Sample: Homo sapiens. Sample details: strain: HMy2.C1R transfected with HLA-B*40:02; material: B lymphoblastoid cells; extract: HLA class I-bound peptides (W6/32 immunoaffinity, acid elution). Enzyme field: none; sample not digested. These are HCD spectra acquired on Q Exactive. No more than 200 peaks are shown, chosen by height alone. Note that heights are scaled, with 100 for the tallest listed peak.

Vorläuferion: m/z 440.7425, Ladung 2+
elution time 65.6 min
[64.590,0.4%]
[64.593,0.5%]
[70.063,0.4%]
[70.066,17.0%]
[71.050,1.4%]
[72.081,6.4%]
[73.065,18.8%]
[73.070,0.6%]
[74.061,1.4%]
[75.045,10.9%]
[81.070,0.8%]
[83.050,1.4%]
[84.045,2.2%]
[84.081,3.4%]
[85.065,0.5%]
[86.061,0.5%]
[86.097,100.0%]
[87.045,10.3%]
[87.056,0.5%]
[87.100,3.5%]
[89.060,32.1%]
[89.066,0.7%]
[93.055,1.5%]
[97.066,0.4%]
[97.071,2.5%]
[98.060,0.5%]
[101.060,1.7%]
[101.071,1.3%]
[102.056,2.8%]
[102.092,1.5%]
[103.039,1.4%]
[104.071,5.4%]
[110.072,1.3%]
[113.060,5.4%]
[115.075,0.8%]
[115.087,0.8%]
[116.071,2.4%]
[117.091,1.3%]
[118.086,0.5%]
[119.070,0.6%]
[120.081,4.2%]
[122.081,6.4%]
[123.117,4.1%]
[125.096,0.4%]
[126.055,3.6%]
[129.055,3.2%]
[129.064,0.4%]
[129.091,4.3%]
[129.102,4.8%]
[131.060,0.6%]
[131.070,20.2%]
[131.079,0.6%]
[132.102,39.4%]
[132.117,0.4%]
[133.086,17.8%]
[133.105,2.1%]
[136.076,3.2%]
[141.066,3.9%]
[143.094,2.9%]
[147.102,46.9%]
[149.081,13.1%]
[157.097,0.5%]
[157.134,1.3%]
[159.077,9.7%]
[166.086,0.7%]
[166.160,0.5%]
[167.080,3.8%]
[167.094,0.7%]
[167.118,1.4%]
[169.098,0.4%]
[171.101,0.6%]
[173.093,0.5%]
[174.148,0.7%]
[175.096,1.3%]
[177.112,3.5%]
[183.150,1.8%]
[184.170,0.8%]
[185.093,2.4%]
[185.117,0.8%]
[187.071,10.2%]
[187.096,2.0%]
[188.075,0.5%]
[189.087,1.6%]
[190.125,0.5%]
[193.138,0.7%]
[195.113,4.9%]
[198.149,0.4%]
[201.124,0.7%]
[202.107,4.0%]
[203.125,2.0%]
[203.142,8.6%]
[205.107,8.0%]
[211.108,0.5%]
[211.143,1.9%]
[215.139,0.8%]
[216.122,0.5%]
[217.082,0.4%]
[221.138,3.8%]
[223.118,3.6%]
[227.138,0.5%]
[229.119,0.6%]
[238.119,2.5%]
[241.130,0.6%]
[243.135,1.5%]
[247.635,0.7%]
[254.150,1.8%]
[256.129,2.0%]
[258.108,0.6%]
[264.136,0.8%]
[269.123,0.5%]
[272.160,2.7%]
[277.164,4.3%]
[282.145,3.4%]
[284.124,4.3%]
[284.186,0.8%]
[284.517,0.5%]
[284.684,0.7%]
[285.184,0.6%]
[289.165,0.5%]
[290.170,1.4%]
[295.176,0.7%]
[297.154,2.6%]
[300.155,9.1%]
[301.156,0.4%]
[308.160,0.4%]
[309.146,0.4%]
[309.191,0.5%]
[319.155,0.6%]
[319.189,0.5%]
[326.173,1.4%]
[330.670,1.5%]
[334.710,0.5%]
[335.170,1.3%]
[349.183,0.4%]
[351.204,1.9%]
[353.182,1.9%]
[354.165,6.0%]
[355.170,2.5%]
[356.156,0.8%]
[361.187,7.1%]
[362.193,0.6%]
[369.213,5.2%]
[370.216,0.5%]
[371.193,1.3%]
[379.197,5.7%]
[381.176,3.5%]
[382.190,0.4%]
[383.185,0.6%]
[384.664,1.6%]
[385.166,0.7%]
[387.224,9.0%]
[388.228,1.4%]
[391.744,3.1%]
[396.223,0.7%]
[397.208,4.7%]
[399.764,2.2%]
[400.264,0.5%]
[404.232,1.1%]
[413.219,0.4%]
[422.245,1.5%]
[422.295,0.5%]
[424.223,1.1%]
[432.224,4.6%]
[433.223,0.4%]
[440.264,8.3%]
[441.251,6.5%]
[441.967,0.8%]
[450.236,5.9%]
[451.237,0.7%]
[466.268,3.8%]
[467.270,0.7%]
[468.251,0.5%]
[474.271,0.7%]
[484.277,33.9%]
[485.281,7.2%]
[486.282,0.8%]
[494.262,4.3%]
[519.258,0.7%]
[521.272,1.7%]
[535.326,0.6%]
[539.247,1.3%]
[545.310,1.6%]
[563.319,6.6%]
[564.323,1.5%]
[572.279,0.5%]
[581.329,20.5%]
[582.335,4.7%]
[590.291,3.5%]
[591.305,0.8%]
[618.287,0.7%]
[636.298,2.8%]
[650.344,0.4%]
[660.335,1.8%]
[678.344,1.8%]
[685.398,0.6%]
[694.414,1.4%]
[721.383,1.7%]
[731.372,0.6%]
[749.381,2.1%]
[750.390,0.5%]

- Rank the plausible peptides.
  {"ADLPPPSAL": 0.99}

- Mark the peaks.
  132.102 [y1], 203.142 [y2], 290.170 [y3], 387.224 [y4], 484.277 [y5], 581.329 [y6], 694.414 [y7], 187.071 [b2], 300.155 [b3], 397.208 [b4], 494.262 [b5], 678.344 [b7], 749.381 [b8], 369.213 [y4-18], 466.268 [y5-18], 563.319 [y6-18], 282.145 [b3-18], 379.197 [b4-18], 660.335 [b7-18], 731.372 [b8-18], 159.077 [a2], 272.160 [a3], 721.383 [a8], 157.097 [int. PS-28], 167.080 [int. PS-18], 167.118 [int. PP-28], 183.150 [int. LP-28], 185.093 [int. PS], 195.113 [int. PP], 201.124 [int. DL-28], 211.143 [int. LP], 229.119 [int. DL], 238.119 [int. PSA-18], 256.129 [int. PSA], 326.173 [int. DLP], 353.182 [int. PPSA], 450.236 [int. PPPSA], 70.066 [imm P], 86.097 [imm L/I], 87.100 [imm L/I isotope], 133.105 [y1 isotope], 188.075 [b2 isotope], 301.156 [b3 isotope], 370.216 [y4-18 isotope], 388.228 [y4 isotope], 451.237 [int. PPPSA isotope], 467.270 [y5-18 isotope], 485.281 [y5 isotope], 486.282 [y5 2nd isotope], 564.323 [y6-18 isotope], 582.335 [y6 isotope], 750.390 [b8 isotope]